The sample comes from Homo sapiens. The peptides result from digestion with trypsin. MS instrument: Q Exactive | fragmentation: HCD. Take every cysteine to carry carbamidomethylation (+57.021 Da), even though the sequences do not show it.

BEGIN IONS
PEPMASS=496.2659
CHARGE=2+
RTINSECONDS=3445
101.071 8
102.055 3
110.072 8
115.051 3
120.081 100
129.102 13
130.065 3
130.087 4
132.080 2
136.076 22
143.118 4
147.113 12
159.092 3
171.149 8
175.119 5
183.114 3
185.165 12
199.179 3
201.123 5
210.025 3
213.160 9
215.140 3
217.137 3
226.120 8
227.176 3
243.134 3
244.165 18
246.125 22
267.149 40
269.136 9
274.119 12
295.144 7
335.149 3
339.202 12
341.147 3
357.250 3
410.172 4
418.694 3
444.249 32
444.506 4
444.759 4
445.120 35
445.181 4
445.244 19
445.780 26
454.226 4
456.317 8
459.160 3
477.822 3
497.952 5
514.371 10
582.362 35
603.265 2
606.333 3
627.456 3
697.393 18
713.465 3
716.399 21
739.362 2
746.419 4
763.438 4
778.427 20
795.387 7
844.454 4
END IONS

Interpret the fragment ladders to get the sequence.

Precursor m/z 496.2659, charge 2+, neutral mass 990.517 Da.

In the y series, reading runs from the C-terminus and begins at water plus a proton (19.018):
y1 147.113: +128.095 = K
y2 244.165: +97.052 = P
y3 357.250: +113.085 = L/I
y5 582.362: +225.112 = maybe P + Q; order not shown
y6 697.393: +115.031 = D
y7 844.454: +147.061 = F
How far from the last y ion to MH+? 147.07 = F

Take a proton (1.007) as the start and read the b series from the N-terminus:
b2 295.144: +294.137 = a gap consistent with F + F
b3 410.172: +115.028 = D

The steps fix FFD[gap 225.112]LPK, where a mass stands for residues that they leave open. Each L may be isoleucine.

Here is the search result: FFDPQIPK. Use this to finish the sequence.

The gap of 225.112 is PQ, calculated 225.111.
Calculated mass 990.517 Da; observed 990.517 Da.

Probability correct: 99%
Identified fragments:
m/z 101.071: imm Q
m/z 120.081: imm F
m/z 129.102: y1-H2O
m/z 130.087: y1-NH3
m/z 147.113: y1
m/z 244.165: y2
m/z 267.149: a2
m/z 295.144: b2
m/z 339.202: int(PQI)
m/z 341.147: int(DPQ)
m/z 357.250: y3
m/z 410.172: b3
m/z 454.226: int(DPQI)
m/z 582.362: y5
m/z 697.393: y6
m/z 844.454: y7